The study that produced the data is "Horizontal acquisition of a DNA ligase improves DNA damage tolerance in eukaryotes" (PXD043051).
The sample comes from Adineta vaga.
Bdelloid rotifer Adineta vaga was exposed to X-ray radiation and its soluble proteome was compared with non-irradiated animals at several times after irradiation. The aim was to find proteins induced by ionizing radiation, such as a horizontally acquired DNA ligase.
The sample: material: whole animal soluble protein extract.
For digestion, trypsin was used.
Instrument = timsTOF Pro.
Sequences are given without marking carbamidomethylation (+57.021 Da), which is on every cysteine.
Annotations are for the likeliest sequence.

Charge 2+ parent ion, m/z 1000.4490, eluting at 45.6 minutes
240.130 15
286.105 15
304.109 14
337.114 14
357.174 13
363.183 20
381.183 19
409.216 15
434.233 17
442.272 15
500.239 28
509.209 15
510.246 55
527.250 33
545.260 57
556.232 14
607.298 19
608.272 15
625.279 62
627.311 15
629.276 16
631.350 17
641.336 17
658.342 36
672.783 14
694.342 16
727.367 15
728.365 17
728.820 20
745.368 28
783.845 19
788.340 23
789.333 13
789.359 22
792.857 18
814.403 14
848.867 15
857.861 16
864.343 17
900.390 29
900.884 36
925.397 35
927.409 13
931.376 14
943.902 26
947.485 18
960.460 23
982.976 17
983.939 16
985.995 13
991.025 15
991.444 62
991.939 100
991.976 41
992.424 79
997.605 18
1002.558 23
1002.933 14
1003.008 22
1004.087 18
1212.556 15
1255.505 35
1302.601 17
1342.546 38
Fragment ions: 363.183: y3 +GMR, 510.246: y4 +F, 625.279: y5 +D, 788.340: y6 +Y, 925.397: y7 +H, 1255.505: y10 +SQD, 1342.546: y11 +S, 900.390: y15²⁺, 943.902: y16²⁺ +S, 545.260: b5, 658.342: b6 +L, 745.368: b7 +S, 960.460: b9 +SQ, 1212.556: b11 +DH, 783.845: y13-NH3²⁺, 527.250: b5-H2O, 727.367: b7-H2O, 814.403: b8-H2O, 991.444: precursor-H2O²⁺, 991.939: precursor-NH3²⁺, 900.884: y15²⁺ 13C
Proposed peptides:
#1 LSSEQLSSQDHYDFGMR	99%
Bonds covered: 11 of 16; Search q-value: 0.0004; Measured neutral mass: 1998.883 Da